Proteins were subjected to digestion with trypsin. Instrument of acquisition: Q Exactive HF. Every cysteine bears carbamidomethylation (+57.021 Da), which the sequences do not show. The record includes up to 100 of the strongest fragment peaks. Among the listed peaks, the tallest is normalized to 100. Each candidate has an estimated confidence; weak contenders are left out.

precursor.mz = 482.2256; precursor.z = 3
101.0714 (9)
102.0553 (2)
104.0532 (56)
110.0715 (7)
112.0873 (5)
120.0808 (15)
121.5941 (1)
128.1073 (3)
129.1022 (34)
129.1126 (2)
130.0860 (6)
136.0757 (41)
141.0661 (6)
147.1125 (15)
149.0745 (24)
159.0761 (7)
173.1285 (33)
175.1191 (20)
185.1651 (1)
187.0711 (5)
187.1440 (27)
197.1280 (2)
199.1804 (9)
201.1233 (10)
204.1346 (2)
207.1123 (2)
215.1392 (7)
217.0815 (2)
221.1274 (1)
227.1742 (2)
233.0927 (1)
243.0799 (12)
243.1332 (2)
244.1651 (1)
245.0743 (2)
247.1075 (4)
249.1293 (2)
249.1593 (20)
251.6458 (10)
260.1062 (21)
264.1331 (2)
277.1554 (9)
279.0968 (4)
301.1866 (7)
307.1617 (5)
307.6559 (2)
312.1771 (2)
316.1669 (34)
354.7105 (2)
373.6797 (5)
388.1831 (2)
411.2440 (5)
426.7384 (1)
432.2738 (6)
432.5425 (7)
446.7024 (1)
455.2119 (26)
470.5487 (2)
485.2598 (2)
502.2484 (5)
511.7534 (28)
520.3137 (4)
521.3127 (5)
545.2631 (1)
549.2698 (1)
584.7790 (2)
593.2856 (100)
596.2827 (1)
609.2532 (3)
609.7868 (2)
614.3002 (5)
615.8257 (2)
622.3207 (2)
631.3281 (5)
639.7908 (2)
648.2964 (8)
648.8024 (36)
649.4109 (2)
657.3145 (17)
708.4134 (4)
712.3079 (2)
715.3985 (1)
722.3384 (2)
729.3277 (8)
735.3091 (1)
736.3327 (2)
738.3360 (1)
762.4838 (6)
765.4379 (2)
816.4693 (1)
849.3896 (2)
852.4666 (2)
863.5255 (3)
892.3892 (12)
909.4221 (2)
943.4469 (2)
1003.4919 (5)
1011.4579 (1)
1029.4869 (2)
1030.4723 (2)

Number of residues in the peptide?
It contains 11 residues.

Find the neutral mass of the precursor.
1443.655 Da, the result of (m/z minus 1.00728) times 3.

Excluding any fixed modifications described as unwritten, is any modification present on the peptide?
No.

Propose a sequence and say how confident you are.
MQYLYDENGRR, probability 0.99

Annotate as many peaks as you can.
593.2856,y9++
104.0532,immonium M
136.0757,immonium Y
648.8024,y10-NH3++
316.1669,y5++
511.7534,y8++
455.2119,y7++
260.1062,b2
249.1593,internal YL-CO
175.1191,y1
657.3145,y10++
892.3892,y7-NH3
243.0799,b2-NH3
251.6458,y4++
277.1554,internal YL
101.0714,immonium Q
729.3277,y6-NH3
112.0873,immonium R-NH3
307.1617,y5-H2O++
631.3281,y5
373.6797,y6++
614.3002,y5-NH3
279.0968,internal YD
909.4221,y7
129.1126,immonium R
102.0553,immonium E
307.6559,y5-NH3++
485.2598,y4-NH3
245.0743,internal DE
243.1332,y4-NH3++
217.0815,internal DE-CO
446.7024,y7-NH3++
Likely interfering peptide: GEYDESGPSIVHR (3+, m/z 482.56): b2 187.0711, y2 312.1771, y3 411.2440, y6 708.4134, y7 765.4379, y8 852.4666